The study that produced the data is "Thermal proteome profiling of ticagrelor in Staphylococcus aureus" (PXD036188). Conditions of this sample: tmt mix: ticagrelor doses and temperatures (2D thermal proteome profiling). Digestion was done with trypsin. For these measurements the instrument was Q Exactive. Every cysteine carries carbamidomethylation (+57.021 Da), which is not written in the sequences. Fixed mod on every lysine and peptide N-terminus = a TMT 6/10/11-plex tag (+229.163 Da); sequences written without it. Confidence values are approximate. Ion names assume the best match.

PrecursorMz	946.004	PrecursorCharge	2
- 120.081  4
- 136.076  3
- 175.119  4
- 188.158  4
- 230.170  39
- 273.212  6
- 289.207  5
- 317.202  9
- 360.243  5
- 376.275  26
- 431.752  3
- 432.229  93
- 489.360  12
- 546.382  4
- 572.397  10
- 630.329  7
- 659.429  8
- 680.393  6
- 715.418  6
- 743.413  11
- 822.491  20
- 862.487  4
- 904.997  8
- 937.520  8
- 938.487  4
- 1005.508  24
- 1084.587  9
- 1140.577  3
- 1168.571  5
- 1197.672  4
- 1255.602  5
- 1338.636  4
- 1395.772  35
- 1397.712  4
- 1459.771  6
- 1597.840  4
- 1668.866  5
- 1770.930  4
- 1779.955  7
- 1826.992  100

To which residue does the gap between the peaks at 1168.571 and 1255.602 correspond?
A gap of 87.031 fits serine (S), residue mass 87.032.

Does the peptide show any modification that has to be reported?
Yes, record oxidation on M10.

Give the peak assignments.
* 376.28 = y1
* 489.36 = y2
* 1459.77 = y10
* 317.20 = b1
* 432.23 = b2
* 630.33 = b4
* 743.41 = b5
* 1005.51 = b7
* 1168.57 = b8
* 1255.60 = b9
* 572.40 = y3-64
* 659.43 = y4-64
* 822.49 = y5-64
* 937.52 = y6-64
* 1084.59 = y7-64
* 1197.67 = y8-64
* 1395.77 = y10-64
* 1338.64 = b10-64
* 289.21 = a1
* 715.42 = a5
* 1140.58 = a8
* 120.08 = Imm-F
* 136.08 = Imm-Y
* 230.17 = intact tag

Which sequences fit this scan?
SDPTLFDYSM[Oxidation]IK
Probability: 0.90